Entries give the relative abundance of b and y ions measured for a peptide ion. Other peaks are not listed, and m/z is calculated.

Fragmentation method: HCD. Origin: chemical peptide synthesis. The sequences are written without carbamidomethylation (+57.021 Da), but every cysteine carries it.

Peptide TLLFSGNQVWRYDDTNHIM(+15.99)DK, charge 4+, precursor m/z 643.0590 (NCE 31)
- 147.113 [7] y1
- 215.139 [100] b2
- 328.223 [18] b3
- 330.163 [4] y5^2
- 409.175 [13] y3
- 437.708 [8] y7^2
- 495.221 [4] y8^2
- 522.259 [8] y4
- 537.240 [1] y12^3
- 612.949 [2] y14^3
- 650.964 [4] y15^3
- 659.318 [8] y5
- 669.971 [13] y16^3
- 698.981 [41] y17^3
- 712.317 [7] y11^2
- 748.004 [34] y18^3
- 773.361 [11] y6
- 785.699 [6] y19^3
- 805.357 [20] y12^2
- 823.394 [7] y20^3
- 854.891 [14] y13^2
- 874.409 [7] y7
- 918.920 [6] y14^2
- 975.942 [7] y15^2
- 989.436 [4] y8
- 1004.453 [16] y16^2
- 1047.969 [46] y17^2
- 1121.503 [7] y18^2

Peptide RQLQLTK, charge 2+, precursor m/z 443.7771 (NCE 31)
- 147.113 [100] y1
- 248.160 [50] y2
- 263.658 [32] b4^2
- 285.167 [8] b2
- 320.200 [4] b5^2
- 361.245 [9] y3
- 370.724 [17] b6^2
- 398.251 [23] b3
- 489.303 [5] y4
- 526.310 [92] b4
- 639.394 [73] b5
- 740.441 [42] b6

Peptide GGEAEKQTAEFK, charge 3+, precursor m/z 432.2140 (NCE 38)
- 115.050 [57] b2
- 147.113 [62] y1
- 244.093 [17] b3
- 247.634 [1] y4^2
- 294.181 [100] y2
- 315.130 [4] b4
- 423.224 [14] y3
- 426.235 [10] y7^2
- 444.173 [2] b5
- 490.756 [2] y8^2
- 494.261 [27] y4
- 526.275 [6] y9^2
- 572.267 [1] b6
- 590.796 [1] y10^2
- 595.309 [28] y5
- 700.326 [2] b7
- 723.367 [15] y6
- 851.462 [8] y7
- 980.505 [1] y8

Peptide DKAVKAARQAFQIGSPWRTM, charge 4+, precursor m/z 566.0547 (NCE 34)
- 150.058 [21] y1
- 244.129 [12] b2
- 251.106 [4] y2
- 315.166 [9] b3
- 345.673 [75] y5^2
- 389.189 [4] y6^2
- 396.228 [6] b11^3
- 407.207 [7] y3
- 414.235 [8] b4
- 438.914 [21] b12^3
- 520.304 [13] b10^2
- 593.286 [31] y4
- 593.838 [41] b11^2
- 657.867 [100] b12^2
- 690.339 [95] y5
- 714.410 [11] b13^2
- 742.920 [16] b14^2
- 777.371 [22] y6
- 786.436 [6] b15^2
- 834.393 [53] y7
- 947.477 [8] y8

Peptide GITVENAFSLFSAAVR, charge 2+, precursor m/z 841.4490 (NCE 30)
- 171.113 [15] b2
- 175.119 [16] y1
- 272.160 [46] b3
- 274.187 [9] y2
- 345.224 [12] y3
- 371.229 [8] b4
- 416.262 [9] y4
- 500.271 [3] b5
- 503.294 [27] y5
- 614.314 [3] b6
- 650.362 [34] y6
- 685.352 [11] b7
- 763.446 [29] y7
- 850.478 [84] y8
- 997.547 [100] y9
- 1068.584 [48] y10
- 1182.627 [60] y11
- 1311.669 [65] y12
- 1410.738 [9] y13

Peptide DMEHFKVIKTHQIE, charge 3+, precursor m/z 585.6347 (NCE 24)
- 148.060 [82] y1
- 247.075 [12] b2
- 261.145 [51] y2
- 376.117 [7] b3
- 389.203 [7] y3
- 394.673 [5] b6^2
- 434.748 [10] y7^2
- 444.208 [13] b7^2
- 484.282 [8] y8^2
- 500.750 [12] b8^2
- 564.797 [15] b9^2
- 615.321 [9] b10^2
- 621.864 [14] y10^2
- 627.310 [9] y5
- 683.850 [44] b11^2
- 690.393 [38] y11^2
- 747.880 [100] b12^2
- 754.915 [46] y12^2
- 755.405 [42] y6
- 788.340 [13] b6
- 804.422 [36] b13^2
- 868.489 [7] y7